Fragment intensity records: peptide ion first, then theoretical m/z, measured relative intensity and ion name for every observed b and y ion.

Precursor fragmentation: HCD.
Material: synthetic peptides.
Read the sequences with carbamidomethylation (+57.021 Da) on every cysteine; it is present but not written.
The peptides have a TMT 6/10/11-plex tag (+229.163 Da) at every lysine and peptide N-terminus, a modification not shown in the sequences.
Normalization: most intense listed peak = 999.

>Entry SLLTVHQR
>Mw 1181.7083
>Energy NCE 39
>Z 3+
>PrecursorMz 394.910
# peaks
175.119: 440 y1
220.622: 280 y3 2+
303.178: 340 y2
317.202: 629 b1
430.286: 999 b2
440.236: 579 y3
539.305: 200 y4
543.370: 519 b3
640.353: 170 y5
644.418: 200 b4
753.437: 30 y6

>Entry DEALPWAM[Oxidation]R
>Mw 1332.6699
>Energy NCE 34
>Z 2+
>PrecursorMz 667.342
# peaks
175.119: 260 y1
345.197: 210 b1
474.240: 200 b2
545.277: 320 b3
658.361: 999 b4
676.324: 70 y5
755.414: 50 b5
789.408: 20 y6
860.445: 20 y7
941.493: 90 b6
989.487: 20 y8
1012.530: 90 b7

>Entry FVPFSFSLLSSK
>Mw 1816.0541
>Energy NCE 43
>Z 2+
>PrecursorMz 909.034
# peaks
376.276: 110 y1
377.239: 999 b1
463.308: 120 y2
476.307: 330 b2
550.340: 150 y3
663.424: 90 y4
720.428: 20 b4
776.508: 30 y5
807.460: 20 b5
863.540: 40 y6
1010.608: 20 y7
1041.561: 20 b7
1097.640: 20 y8
1341.762: 30 y10

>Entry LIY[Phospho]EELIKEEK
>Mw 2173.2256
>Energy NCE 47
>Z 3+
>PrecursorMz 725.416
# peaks
343.254: 999 b1
376.276: 539 y1
456.338: 430 b2
496.313: 50 y4 2+
505.318: 250 y2
552.855: 50 y5 2+
609.397: 40 y6 2+
634.361: 260 y3
699.368: 120 b3
828.411: 150 b4
957.453: 180 b5
991.619: 60 y4
1070.537: 70 b6

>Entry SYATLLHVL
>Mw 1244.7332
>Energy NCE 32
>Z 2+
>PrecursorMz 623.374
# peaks
231.170: 40 y2
317.202: 20 b1
368.229: 190 y3
480.266: 20 b2
481.313: 10 y4
508.292: 839 b7 2+
551.303: 40 b3
557.827: 220 b8 2+
652.350: 210 b4
765.434: 549 b5
878.518: 999 b6
1015.577: 20 b7

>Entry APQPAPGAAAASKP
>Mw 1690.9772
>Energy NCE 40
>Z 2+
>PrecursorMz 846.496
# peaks
301.207: 999 b1
398.260: 160 b2
473.328: 210 y2
499.795: 100 y9 2+
526.319: 649 b3
535.314: 20 y10 2+
560.361: 280 y3
583.840: 20 y11 2+
623.371: 50 b4
631.398: 270 y4
694.409: 260 b5
696.396: 10 y13 2+
702.435: 200 y5
773.472: 140 y6
788.964: 60 b13 2+
844.509: 50 y7
848.483: 30 b7
901.530: 140 y8
919.520: 60 b8
990.557: 30 b9
998.583: 480 y9
1061.594: 40 b10
1069.620: 100 y10
1132.631: 30 b11
1166.673: 250 y11
1219.663: 40 b12
1294.732: 30 y12
1391.784: 80 y13

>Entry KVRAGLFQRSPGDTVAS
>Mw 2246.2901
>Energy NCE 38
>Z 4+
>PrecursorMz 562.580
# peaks
106.050: 100 y1
177.087: 100 y2
421.802: 10 b3 2+
505.661: 30 b9 3+
534.672: 20 b10 3+
586.030: 20 b12 3+
624.372: 999 b13 3+
658.055: 310 b14 3+
691.077: 80 b15 3+
714.756: 30 b16 3+

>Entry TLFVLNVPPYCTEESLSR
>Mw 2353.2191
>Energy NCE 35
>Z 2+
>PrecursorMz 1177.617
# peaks
175.119: 40 y1
262.151: 10 y2
331.218: 180 b1
375.235: 10 y3
444.302: 250 b2
462.267: 90 y4
591.370: 440 b3
669.803: 50 y11 2+
690.439: 400 b4
720.352: 20 y6
803.523: 300 b5
821.400: 20 y7
917.566: 569 b6
981.431: 30 y8
1016.634: 350 b7
1144.494: 20 y9
1241.547: 100 y10
1338.599: 999 y11
1437.668: 130 y12
1551.711: 160 y13
1664.795: 160 y14
1763.863: 80 y15
1910.932: 60 y16

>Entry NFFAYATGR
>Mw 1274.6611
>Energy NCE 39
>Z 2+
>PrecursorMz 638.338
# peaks
175.119: 460 y1
232.140: 120 y2
333.188: 90 y3
344.213: 589 b1
404.225: 110 y4
491.282: 450 b2
567.289: 160 y5
709.387: 999 b4
785.394: 270 y7
872.450: 519 b5
932.462: 280 y8
943.488: 260 b6
1044.535: 60 b7

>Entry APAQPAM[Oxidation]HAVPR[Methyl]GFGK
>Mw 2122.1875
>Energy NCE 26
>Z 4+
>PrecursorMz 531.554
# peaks
301.207: 110 b1
404.579: 180 y9 3+
433.297: 10 y2
452.782: 100 y6 2+
453.590: 160 y10 3+
469.297: 290 b3
477.269: 20 y11 3+
496.277: 30 b12 3+
502.316: 220 y7 2+
509.620: 999 y12 3+
525.274: 130 b8 2+
537.835: 549 y8 2+
560.792: 100 b9 2+
580.366: 20 y3
597.356: 859 b4
606.364: 629 y9 2+
608.336: 80 y15 3+
610.326: 50 b10 2+
637.387: 30 y4
679.882: 340 y10 2+
715.400: 90 y11 2+
763.927: 260 y12 2+
765.446: 110 b6
912.481: 40 b7

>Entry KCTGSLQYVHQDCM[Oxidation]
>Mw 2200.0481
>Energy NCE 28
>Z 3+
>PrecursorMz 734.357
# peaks
166.053: 140 y1
294.218: 40 b1 2+
326.084: 210 y2
374.233: 30 b2 2+
424.757: 20 b3 2+
441.111: 100 y3
453.268: 20 b4 2+
496.784: 70 b5 2+
553.326: 90 b6 2+
569.169: 110 y4
617.355: 400 b7 2+
698.887: 639 b8 2+
706.228: 260 y5
748.421: 999 b9 2+
805.297: 50 y6
816.950: 360 b10 2+
880.980: 110 b11 2+
938.493: 170 b12 2+
968.360: 30 y7
1495.834: 30 b9

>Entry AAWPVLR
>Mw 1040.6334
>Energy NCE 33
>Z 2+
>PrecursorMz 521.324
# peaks
175.119: 999 y1
288.203: 50 y2
301.207: 240 b1
372.244: 360 b2
484.324: 170 y4
558.324: 849 b3
655.377: 80 b4
670.404: 110 y5
741.441: 200 y6
754.445: 559 b5
867.529: 210 b6

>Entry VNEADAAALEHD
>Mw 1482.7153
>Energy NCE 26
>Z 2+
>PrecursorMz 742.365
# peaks
271.104: 689 y2
329.239: 50 b1
400.146: 190 y3
513.230: 90 y4
572.324: 60 b3
584.267: 70 y5
655.305: 30 y6
675.846: 430 b11 2+
726.342: 160 y7
758.388: 260 b5
829.425: 110 b6
841.369: 40 y8
900.462: 240 b7
912.406: 30 y9
971.500: 490 b8
1084.584: 440 b9
1155.491: 70 y11
1213.626: 999 b10